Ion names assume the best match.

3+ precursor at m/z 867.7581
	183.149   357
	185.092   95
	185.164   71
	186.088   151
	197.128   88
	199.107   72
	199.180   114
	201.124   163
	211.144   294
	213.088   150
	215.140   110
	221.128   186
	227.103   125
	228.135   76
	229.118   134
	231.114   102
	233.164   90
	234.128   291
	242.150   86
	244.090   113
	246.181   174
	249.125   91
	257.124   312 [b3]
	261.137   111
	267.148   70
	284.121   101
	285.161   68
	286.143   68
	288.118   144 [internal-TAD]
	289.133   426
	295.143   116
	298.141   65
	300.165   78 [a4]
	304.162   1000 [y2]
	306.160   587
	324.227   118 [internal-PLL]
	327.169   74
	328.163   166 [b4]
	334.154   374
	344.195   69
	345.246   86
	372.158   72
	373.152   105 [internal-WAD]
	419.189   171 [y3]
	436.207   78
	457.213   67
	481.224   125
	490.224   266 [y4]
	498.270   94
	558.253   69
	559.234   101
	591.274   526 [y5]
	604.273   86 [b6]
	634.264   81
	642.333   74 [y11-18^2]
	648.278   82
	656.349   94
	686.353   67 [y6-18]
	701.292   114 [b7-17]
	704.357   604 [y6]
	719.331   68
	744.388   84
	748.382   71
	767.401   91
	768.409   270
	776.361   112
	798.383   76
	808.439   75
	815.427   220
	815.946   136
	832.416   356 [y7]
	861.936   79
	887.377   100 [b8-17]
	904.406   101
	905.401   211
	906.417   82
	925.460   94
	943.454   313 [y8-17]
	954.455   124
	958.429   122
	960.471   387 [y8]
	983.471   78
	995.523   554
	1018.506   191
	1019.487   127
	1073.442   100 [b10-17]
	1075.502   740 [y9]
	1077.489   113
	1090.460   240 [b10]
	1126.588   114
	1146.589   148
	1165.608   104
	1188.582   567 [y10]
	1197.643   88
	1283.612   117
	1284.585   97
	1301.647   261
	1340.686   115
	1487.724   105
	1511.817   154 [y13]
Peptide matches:
1) AANAEFNWADPLLLDQQLTADER, probability 99%
Modifications: none
Molecular formula: C114H173N31O39
Precursor mass error: +0.7 ppm
Protein match: glutaryl-CoA dehydrogenase (ETF) (gcdH, Q1LJZ8)
Observed mass: 2600.252 Da

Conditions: The sample derives from Cupriavidus metallidurans CH34. Sample details: medium: Tris-buffered mineral salt medium with sodium gluconate. Enzyme used for proteolysis: trypsin. These are HCD spectra acquired on Orbitrap Exploris 480.